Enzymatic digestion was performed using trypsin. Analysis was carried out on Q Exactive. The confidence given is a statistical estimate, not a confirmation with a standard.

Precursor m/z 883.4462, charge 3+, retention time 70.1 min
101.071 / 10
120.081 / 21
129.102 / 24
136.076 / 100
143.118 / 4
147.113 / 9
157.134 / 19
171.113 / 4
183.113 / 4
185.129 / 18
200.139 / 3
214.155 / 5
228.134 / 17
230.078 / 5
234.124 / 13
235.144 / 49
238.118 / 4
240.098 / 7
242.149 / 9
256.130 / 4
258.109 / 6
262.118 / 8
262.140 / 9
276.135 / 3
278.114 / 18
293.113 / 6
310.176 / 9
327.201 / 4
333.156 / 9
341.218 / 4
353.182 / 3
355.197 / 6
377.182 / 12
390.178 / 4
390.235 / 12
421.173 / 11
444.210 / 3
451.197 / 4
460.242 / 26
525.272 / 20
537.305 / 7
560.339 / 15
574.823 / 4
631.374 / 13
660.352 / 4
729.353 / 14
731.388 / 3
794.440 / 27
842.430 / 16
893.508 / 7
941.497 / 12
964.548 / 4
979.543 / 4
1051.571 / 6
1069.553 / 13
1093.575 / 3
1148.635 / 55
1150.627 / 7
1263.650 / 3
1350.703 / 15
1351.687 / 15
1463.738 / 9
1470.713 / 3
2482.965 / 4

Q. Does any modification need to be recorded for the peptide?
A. No, nothing to report.

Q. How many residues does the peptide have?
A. Peptide length = 24 residues.

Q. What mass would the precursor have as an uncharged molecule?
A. With 1.00728 as the proton mass, (m/z − 1.00728) × 3 = 2647.317 Da.

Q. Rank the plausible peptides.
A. VYNFAGLYEQISDPSAVYAGIKDK
Est. probability: 99%

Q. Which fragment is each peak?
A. 101.071: Q immonium, 120.081: F immonium, 129.102: y1-H2O, 136.076: Y immonium, 143.118: int. GL-CO, 147.113: y1, 171.113: int. GL, 214.155: int. QI-CO, 234.124: int. NF-CO, 235.144: a2, 238.118: int. PSA-H2O, 240.098: int. EQ-H2O, 242.149: int. QI, 256.130: int. PSA, 258.109: int. EQ, 262.118: int. NF, 262.140: y2, 276.135: int. FAG, 278.114: int. YN, 293.113: int. YE, 333.156: int. NFA, 355.197: int. PSAV, 377.182: b3, 390.178: int. NFAG, 390.235: y3, 421.173: int. YEQ, 444.210: int. QISD, 560.339: y5, 574.823: y11^2, 631.374: y6, 794.440: y7, 893.508: y8, 964.548: y9, 1051.571: y10, 1148.635: y11, 1263.650: y12, 1350.703: y13
Apparently also in the isolation window: RGSIDAELVQLNASIANYASLPTDK/3 at m/z 882.80, with 460.242: y4, 660.352: y6, 729.353: b7, 731.388: y7, 842.430: b8